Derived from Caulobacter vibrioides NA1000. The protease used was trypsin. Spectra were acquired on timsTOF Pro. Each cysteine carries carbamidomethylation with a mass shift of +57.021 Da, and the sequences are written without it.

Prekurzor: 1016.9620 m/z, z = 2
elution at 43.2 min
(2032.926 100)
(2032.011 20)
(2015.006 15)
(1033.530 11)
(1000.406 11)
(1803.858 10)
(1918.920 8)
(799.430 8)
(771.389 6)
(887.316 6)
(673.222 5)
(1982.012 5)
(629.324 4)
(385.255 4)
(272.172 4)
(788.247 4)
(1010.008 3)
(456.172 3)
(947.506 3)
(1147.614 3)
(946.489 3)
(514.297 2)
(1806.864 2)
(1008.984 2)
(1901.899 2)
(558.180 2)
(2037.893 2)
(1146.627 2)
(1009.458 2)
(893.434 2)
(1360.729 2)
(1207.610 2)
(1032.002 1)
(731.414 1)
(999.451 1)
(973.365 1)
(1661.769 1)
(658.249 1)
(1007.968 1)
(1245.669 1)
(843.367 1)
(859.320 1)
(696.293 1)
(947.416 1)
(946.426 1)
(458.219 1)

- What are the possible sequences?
  - GGDPEGCDVISFGLDEIPR (confidence 0.99)

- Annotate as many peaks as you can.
  272.172 -> y2 +PR, 385.255 -> y3 +I, 514.297 -> y4 +E, 629.324 -> y5 +D, 799.430 -> y7 +GL, 946.489 -> y8 +F, 1033.530 -> y9 +S, 1146.627 -> y10 +I, 1245.669 -> y11 +V, 1803.858 -> y16, 456.172 -> b5, 673.222 -> b7 +GC, 788.247 -> b8 +D, 887.316 -> b9 +V, 1000.406 -> b10 +I, 893.434 -> y16-H2O²⁺, 859.320 -> a9, 1007.968 -> precursor-H2O²⁺, 2032.926 -> precursor, 658.249 -> internal PEGCDV

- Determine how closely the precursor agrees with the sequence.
  m/z calculated: 1016.9677. Resulting error: -5.6 ppm.

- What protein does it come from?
  Protein NO VEIN C-terminal domain-containing protein (CCNA_01081, A0A0H3C6F8), residues 187 to 205.

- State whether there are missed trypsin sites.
  Missed sites: 0.